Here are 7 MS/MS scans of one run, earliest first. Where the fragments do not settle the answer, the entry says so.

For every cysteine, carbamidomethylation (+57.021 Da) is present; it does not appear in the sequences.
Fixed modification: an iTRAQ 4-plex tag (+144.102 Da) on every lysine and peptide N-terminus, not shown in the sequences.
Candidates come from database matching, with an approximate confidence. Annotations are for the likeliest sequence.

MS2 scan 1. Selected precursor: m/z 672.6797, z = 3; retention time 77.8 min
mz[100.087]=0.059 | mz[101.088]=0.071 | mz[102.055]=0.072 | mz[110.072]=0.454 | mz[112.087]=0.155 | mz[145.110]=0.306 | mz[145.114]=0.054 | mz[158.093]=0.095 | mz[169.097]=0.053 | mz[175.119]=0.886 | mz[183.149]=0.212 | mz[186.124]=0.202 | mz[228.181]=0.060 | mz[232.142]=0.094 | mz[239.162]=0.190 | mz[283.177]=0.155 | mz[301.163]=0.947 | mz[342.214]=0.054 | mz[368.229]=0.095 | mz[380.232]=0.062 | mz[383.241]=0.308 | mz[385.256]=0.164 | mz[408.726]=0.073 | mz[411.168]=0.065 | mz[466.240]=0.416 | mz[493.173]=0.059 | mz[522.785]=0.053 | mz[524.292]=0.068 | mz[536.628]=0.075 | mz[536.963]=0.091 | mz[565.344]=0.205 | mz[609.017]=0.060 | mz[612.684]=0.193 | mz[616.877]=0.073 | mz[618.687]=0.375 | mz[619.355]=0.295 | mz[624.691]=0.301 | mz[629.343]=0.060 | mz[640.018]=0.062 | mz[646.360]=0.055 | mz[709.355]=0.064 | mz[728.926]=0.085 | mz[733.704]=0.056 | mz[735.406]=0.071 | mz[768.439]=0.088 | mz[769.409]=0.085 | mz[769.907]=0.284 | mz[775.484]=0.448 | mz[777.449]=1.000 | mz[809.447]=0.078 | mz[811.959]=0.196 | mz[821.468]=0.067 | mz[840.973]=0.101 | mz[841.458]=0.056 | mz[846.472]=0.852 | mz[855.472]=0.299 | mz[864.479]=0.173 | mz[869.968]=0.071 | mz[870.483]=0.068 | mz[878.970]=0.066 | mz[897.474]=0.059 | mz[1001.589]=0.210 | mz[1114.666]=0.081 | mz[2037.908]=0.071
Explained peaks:
175.12 y(1)
385.26 y(3)
629.34 y(5)
809.45 y(14)²⁺
232.14 b(1)
411.17 b(6)²⁺
158.09 y(1)-NH3
368.23 y(3)-NH3
565.34 y(5)-CH4SO
775.48 y(7)-CH4SO
777.45 y(14)-CH4SO²⁺
301.16 b(2)-H3PO4
640.02 precursor-H3PO4³⁺
110.07 imm. H
112.09 imm. R-NH3
145.11 tag ion
Suggested sequence: SS[+79.9663]PSHTISRPIPM[+15.9949]PIR
Reliability: 85%
Modified residues: phosphorylation on S2 and oxidation on M13

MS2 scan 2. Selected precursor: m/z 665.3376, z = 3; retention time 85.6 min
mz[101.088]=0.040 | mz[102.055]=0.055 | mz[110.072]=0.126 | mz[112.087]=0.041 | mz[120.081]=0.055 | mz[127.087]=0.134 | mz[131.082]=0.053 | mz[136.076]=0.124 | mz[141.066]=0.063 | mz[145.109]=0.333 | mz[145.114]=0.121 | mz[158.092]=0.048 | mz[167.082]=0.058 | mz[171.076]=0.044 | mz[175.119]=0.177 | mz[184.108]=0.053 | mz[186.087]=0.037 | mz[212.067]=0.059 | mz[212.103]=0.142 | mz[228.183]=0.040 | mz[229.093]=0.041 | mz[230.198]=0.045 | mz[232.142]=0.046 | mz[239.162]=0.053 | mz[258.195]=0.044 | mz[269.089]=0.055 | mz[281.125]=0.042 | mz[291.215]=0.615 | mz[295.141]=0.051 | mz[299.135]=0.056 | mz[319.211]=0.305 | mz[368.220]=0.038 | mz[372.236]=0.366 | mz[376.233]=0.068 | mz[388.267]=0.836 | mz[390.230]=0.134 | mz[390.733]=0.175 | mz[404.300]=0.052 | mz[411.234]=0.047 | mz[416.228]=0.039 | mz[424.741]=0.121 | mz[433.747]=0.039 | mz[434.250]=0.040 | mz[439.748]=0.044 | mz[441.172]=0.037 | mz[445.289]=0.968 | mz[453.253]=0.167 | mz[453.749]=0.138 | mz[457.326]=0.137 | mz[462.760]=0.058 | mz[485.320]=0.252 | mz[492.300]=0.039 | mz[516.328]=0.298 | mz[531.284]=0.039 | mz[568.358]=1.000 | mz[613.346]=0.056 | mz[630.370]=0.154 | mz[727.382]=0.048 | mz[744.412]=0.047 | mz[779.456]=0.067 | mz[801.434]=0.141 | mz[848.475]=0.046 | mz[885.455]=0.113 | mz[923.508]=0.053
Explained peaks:
291.22 y(1)
388.27 y(2)
445.29 y(3)
516.33 y(4)
630.37 y(5)
744.41 y(6)
801.43 y(7)
258.20 b(1)
372.24 b(2)
485.32 b(3)
613.35 y(5)-NH3
727.38 y(6)-NH3
885.46 y(8)-NH3
568.36 b(4)-H3PO4
779.46 b(6)-H3PO4
923.51 b(8)-H3PO4
230.20 a(1)
457.33 a(3)
158.09 int. NA-CO
184.11 int. PN-CO
186.09 int. NA
212.10 int. PN
229.09 int. NN
281.13 int. PNS-H2O
299.14 int. PNS
145.11 tag ion
Suggested sequence: LNIT[+79.9663]PNSGATGNNAGPK
Reliability: 99%
Modified residues: phosphorylation on T4

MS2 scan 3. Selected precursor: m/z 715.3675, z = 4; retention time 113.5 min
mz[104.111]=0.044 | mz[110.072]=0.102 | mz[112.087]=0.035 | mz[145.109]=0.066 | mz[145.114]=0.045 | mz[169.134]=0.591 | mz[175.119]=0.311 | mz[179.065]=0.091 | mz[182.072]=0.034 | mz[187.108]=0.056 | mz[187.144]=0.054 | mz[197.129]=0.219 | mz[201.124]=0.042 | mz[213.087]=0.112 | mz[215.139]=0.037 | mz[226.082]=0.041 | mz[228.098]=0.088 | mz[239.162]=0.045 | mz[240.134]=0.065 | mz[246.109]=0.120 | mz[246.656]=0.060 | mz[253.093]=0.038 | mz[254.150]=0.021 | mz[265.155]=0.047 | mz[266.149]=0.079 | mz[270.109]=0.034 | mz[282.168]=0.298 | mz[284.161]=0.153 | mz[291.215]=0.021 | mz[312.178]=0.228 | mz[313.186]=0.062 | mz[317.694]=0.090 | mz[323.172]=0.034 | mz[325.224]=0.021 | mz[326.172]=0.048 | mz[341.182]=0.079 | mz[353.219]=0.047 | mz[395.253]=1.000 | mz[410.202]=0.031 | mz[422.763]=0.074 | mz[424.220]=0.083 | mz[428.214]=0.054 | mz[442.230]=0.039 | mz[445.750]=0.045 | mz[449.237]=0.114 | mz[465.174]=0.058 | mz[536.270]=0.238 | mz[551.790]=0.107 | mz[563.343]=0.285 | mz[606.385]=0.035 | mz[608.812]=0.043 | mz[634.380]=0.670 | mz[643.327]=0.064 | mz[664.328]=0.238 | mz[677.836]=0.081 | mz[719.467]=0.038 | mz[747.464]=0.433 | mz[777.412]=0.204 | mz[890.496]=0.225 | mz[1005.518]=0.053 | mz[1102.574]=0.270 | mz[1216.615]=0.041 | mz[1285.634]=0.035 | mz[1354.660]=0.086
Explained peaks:
175.12 y(1)
312.18 y(2)
449.24 y(3)
536.27 y(4)
664.33 y(5)
777.41 y(6)
890.50 y(7)
445.75 y(7)²⁺
1005.52 y(8)
1102.57 y(9)
551.79 y(9)²⁺
1216.62 y(10)
608.81 y(10)²⁺
282.17 b(1)
395.25 b(2)
246.66 b(3)²⁺
563.34 b(4)
634.38 b(5)
317.69 b(5)²⁺
747.46 b(6)
422.76 b(7)²⁺
1285.63 y(11)-H3PO4
643.33 y(11)-H3PO4²⁺
606.39 a(5)
719.47 a(6)
169.13 int. PV-CO
187.11 int. VS
187.14 int. TL-CO
197.13 int. PV
201.12 int. LS
213.09 int. PD
215.14 int. TL
228.10 int. SGT-H2O
240.13 int. PAA
246.11 int. SGT
266.15 int. PVS-H2O
284.16 int. PVS
326.17 int. PDL
341.18 int. PVSG
353.22 int. IPAA
442.23 int. PVSGT
110.07 imm. H
112.09 imm. R-NH3
145.11 tag ion
Suggested sequence: HIPAALPVSGTLSSS[+79.9663]NPDLLQSHHR
Reliability: 85%
Modified residues: phosphorylation on S15

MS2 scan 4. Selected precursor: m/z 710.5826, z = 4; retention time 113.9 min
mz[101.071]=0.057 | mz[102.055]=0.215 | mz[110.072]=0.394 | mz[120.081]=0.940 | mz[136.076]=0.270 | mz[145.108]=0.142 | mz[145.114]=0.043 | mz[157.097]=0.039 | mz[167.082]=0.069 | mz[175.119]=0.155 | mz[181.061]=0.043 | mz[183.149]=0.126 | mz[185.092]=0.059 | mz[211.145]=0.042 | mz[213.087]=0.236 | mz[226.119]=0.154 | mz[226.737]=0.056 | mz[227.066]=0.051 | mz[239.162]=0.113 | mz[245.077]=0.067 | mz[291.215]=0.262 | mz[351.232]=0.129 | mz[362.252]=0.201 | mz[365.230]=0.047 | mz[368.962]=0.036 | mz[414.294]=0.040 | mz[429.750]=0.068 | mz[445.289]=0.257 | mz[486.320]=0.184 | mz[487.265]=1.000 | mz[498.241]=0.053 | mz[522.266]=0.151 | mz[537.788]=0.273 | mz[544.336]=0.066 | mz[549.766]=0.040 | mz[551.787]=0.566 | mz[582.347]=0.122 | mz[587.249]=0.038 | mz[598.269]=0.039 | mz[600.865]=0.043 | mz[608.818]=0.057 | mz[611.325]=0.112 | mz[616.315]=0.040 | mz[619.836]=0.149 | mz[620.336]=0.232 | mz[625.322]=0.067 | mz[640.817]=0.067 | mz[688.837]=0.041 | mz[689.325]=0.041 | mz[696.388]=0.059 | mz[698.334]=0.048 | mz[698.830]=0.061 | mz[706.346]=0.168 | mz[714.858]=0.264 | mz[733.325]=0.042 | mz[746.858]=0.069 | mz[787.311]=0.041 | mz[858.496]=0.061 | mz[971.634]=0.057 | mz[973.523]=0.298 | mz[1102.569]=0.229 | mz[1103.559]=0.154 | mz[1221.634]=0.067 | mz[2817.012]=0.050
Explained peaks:
291.22 y(1)
362.25 y(2)
549.77 y(8)²⁺
414.29 b(2)
365.23 b(5)²⁺
858.50 b(6)
429.75 b(6)²⁺
973.52 b(7)
487.27 b(7)²⁺
1102.57 b(8)
551.79 b(8)²⁺
625.32 b(9)²⁺
445.29 y(3)-CH4SO
582.35 y(4)-CH4SO
696.39 y(5)-CH4SO
640.82 y(10)-H3PO4²⁺
698.33 y(11)-H3PO4²⁺
746.86 y(12)-H3PO4²⁺
544.34 b(3)-NH3
616.32 b(9)-H2O²⁺
185.09 int. PD-CO
213.09 int. PD
227.07 int. ED-H2O
245.08 int. ED
102.06 imm. E
110.07 imm. H
120.08 imm. F
145.11 tag ion
698.83 y(11)-H3PO4²⁺ isotope
Suggested sequence: LRFPAEDEFPDLS[+79.9663]SHNNHM[+15.9949]AK
Reliability: 90%
Lower-ranked matches: LRFPAEDEFPDLSS[+79.9663]HNNHM[+15.9949]AK (confidence 5%)
Positional isomers that this scan does not fully resolve.
Modified residues: phosphorylation on S13 and oxidation on M19

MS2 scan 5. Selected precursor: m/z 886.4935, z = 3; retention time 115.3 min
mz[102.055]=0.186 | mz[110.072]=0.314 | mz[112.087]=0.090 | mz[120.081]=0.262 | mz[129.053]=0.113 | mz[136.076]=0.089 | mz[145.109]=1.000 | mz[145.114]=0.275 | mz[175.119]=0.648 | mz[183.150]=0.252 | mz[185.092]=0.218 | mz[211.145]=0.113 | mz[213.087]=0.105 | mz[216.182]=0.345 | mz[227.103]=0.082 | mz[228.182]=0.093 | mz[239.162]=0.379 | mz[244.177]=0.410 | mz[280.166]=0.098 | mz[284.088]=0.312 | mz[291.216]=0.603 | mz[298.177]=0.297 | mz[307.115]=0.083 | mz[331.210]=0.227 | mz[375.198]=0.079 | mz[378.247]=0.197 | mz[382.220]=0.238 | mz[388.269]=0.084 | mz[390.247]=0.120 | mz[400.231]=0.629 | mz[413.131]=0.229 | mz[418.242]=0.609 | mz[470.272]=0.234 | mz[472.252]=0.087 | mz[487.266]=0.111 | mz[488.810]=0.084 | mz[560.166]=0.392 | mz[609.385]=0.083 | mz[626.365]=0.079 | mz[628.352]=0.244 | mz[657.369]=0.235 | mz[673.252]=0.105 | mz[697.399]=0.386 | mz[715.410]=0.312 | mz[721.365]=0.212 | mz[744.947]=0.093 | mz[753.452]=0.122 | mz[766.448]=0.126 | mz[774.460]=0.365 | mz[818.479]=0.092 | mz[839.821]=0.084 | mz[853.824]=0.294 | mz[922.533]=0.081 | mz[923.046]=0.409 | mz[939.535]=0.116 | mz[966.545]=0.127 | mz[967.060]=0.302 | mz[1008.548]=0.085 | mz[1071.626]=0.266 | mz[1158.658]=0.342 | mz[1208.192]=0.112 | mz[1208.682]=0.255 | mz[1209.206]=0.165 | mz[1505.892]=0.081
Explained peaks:
175.12 y(1)
375.20 y(3)
628.35 y(5)
939.54 y(8)
470.27 y(8)²⁺
244.18 b(1)
331.21 b(2)
418.24 b(3)
715.41 b(6)
774.46 y(13)-H3PO4²⁺
923.05 y(16)-H3PO4²⁺
1071.63 y(19)-H3PO4²⁺
1158.66 y(21)-H3PO4²⁺
400.23 b(3)-H2O
697.40 b(6)-H2O
216.18 a(1)
390.25 a(3)
183.15 int. PL-CO
185.09 int. SP
211.15 int. PL
280.17 int. SPL-H2O
298.18 int. SPL
102.06 imm. E
112.09 imm. R-NH3
145.11 tag ion
Suggested sequence: VSSPLSPLSPGIKS[+79.9663]PTIPRAER
Reliability: 98%
Modified residues: phosphorylation on S14

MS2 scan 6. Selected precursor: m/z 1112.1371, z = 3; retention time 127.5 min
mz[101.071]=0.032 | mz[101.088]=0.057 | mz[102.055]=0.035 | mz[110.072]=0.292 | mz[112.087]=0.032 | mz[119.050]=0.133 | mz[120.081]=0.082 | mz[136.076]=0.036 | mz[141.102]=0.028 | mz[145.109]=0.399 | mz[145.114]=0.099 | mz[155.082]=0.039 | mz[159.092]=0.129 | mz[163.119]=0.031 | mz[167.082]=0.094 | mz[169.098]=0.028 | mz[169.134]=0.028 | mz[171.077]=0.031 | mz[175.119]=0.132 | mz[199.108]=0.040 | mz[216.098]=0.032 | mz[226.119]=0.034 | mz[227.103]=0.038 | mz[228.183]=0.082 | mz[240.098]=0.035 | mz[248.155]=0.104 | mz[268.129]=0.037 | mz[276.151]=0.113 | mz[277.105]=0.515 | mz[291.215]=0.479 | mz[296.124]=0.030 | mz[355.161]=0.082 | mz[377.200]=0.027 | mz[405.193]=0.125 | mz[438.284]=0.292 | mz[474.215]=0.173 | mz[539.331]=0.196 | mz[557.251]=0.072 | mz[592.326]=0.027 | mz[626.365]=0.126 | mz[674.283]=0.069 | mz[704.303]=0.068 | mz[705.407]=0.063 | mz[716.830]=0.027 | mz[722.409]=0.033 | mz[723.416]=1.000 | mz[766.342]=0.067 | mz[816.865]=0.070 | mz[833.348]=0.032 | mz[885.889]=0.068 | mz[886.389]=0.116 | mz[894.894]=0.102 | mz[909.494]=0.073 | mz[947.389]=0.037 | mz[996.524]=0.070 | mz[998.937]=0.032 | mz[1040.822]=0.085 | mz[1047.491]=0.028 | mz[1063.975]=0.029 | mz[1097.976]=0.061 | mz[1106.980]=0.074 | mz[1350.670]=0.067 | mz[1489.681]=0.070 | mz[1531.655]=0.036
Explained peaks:
291.22 y(1)
438.28 y(2)
539.33 y(3)
626.37 y(4)
723.42 y(5)
909.49 y(6)
996.52 y(7)
1350.67 y(10)
276.15 b(1)
405.19 b(2)
705.41 y(5)-H2O
474.22 b(3)-H3PO4
704.30 b(5)-H3PO4
833.35 b(6)-H3PO4
947.39 b(7)-H3PO4
674.28 b(10)-H3PO4²⁺
766.34 b(12)-H3PO4²⁺
816.87 b(13)-H3PO4²⁺
248.16 a(1)
377.20 a(2)
199.11 int. PE-CO
216.10 int. QS
227.10 int. PE
355.16 int. PEQ
101.07 imm. Q
102.06 imm. E
112.09 imm. R-NH3
120.08 imm. F
159.09 imm. W
145.11 tag ion
Suggested sequence: MES[+79.9663]TEENEDRLATSS[+79.9663]PEQSWPSTFK
Reliability: 75%
Lower-ranked matches: MES[+79.9663]TEENEDRLATS[+79.9663]SPEQSWPSTFK (confidence 15%); MEST[+79.9663]EENEDRLATSS[+79.9663]PEQSWPSTFK (confidence 5%)
Positional isomers that this scan does not fully resolve.

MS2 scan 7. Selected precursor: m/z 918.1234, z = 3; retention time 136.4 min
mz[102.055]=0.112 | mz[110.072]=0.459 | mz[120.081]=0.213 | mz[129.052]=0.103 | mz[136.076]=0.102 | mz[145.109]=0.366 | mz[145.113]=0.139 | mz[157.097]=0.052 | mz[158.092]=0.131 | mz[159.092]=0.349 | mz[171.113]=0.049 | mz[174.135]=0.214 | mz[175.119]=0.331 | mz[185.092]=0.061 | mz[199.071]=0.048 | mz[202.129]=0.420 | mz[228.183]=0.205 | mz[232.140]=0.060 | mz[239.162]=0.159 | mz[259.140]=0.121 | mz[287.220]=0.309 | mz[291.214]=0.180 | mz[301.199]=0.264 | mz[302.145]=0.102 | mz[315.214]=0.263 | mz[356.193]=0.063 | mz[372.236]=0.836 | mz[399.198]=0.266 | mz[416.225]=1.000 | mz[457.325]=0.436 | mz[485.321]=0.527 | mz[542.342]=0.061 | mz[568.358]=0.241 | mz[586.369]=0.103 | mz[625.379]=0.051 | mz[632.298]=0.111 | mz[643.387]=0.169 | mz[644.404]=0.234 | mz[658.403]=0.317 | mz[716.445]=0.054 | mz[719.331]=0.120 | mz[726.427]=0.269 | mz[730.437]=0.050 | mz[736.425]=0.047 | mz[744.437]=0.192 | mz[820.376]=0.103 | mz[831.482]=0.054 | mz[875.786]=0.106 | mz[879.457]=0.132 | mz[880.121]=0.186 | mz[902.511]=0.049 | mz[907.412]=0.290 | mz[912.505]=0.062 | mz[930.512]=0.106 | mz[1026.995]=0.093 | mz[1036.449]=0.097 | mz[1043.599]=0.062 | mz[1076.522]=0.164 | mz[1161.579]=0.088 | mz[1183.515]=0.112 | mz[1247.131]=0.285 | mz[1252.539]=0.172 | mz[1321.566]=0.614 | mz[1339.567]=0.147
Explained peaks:
175.12 y(1)
232.14 y(2)
416.23 y(4)
632.30 y(6)
719.33 y(7)
820.38 y(8)
907.41 y(9)
1036.45 y(10)
1183.52 y(11)
202.13 b(1)
315.21 b(2)
372.24 b(3)
485.32 b(4)
586.37 b(5)
643.39 b(6)
744.44 b(7)
930.51 b(8)
1043.60 b(9)
658.40 b(10)²⁺
158.09 y(1)-NH3
302.15 y(3)-NH3
399.20 y(4)-NH3
1252.54 y(12)-H3PO4
1339.57 y(13)-H3PO4
568.36 b(5)-H2O
625.38 b(6)-H2O
726.43 b(7)-H2O
912.51 b(8)-H2O
736.43 b(12)-H3PO4²⁺
174.14 a(1)
287.22 a(2)
457.33 a(4)
716.45 a(7)
157.10 int. PS-CO
171.11 int. LG
185.09 int. PS
102.06 imm. E
120.08 imm. F
159.09 imm. W
145.11 tag ion
Suggested sequence: GLGLTGTWLKSS[+79.9663]FESTSSEPSGR
Reliability: 90%
Lower-ranked matches: GLGLTGTWLKS[+79.9663]SFESTSSEPSGR (confidence 10%)
Positional isomers that this scan does not fully resolve.
Modified residues: phosphorylation on S12

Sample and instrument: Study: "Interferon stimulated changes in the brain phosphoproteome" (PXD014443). The sample originates from Mus musculus. Recorded for this sample: material: primary astrocytes; extract: singly phosphorylated peptides; fraction: 2. Protein digestion was performed with trypsin. Data were collected on Q Exactive.